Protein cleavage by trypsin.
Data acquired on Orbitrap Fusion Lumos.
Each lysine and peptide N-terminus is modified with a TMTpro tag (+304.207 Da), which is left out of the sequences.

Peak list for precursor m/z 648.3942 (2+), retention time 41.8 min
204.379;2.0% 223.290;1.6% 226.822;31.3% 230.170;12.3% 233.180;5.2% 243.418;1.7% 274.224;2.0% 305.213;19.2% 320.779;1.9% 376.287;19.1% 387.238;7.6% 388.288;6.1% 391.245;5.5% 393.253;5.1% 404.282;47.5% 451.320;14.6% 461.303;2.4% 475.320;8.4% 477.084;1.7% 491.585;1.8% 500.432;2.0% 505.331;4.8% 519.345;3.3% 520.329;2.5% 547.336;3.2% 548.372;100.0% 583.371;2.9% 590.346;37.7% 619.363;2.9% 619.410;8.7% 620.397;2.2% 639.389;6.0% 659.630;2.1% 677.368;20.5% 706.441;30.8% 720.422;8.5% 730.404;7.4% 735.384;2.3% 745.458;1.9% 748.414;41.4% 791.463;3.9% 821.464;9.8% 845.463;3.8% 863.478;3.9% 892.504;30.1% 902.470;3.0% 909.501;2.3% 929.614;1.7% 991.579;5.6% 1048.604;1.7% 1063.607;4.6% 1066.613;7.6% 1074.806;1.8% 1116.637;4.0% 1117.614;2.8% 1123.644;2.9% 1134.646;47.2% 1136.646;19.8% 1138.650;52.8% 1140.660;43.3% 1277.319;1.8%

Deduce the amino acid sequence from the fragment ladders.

Neutral precursor mass: 1294.774 Da, from m/z 648.3942 at charge 2+.

The y ions, taken from the C-terminus, build up from water plus a proton (19.018):
y1 451.320: +432.302 = K(+304.21)
y2 548.372: +97.052 = P
y3 619.410: +71.038 = A
y4 706.441: +87.031 = S
y5 821.464: +115.023 = a gap consistent with D
y6 892.504: +71.040 = A
Last y ion to MH+: 403.28 = V with the terminal +304.21

b ions read from the N-terminal end; the starting point is a proton (1.007):
b1 404.282: +403.275 = V with the terminal +304.21
b2 475.320: +71.038 = A
b3 590.346: +115.026 = a gap consistent with D
b5 748.414: +158.068 = a gap that fits A + S, or G + T (order open)
b6 845.463: +97.049 = P
Step from the final b ion to the whole peptide (MH+ - H2O): 432.31 = K(+304.21)

Sequence with mass gaps: VA{115.026}SAPK.

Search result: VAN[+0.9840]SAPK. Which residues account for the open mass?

The gap of 115.026 is N[+0.9840], calculated 115.027.
Its calculated mass is 1294.774 Da, and the precursor gives 1294.774.

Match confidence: 99%
Peaks accounted for:
ion	m/z
y1	451.320
y2	548.372
y3	619.410
y4	706.441
y5	821.464
y6	892.504
b1	404.282
b2	475.320
b3	590.346
b5	748.414
b6	845.463
b5-H2O	730.404
a1	376.287
a5	720.422
parent-H2O(2+)	639.389
cleaved tag	305.213